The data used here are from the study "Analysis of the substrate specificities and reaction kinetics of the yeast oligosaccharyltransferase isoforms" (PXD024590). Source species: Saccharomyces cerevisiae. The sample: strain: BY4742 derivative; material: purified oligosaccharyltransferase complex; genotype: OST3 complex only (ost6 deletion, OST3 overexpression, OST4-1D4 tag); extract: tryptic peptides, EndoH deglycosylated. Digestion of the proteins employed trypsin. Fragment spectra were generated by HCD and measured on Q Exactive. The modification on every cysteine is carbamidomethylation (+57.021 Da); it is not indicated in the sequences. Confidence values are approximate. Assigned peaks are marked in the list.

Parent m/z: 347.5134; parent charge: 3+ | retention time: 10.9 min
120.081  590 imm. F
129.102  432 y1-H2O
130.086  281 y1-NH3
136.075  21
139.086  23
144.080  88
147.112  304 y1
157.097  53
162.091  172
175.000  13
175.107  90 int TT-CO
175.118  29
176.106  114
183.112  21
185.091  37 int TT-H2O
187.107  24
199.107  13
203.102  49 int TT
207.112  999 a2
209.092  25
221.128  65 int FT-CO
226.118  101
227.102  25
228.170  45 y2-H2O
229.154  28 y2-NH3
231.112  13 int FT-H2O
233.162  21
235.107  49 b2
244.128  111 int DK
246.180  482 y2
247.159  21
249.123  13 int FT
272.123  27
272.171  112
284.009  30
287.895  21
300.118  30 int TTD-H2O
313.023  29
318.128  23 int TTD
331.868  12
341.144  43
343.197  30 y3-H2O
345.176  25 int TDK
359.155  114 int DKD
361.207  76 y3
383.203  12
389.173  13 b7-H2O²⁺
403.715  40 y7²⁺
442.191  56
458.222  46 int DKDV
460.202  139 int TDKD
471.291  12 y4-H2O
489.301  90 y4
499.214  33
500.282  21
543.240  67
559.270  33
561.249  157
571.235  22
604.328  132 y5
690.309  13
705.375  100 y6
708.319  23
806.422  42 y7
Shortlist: {"SFTTDKDVK": 0.99}
Mods: none | Theoretical neutral mass: 1039.5186 Da | Protein match: Dolichyl-diphosphooligosaccharide--protein glycosyltransferase subunit WBP1 (WBP1, P33767) | Precursor neutral mass: 1039.518 Da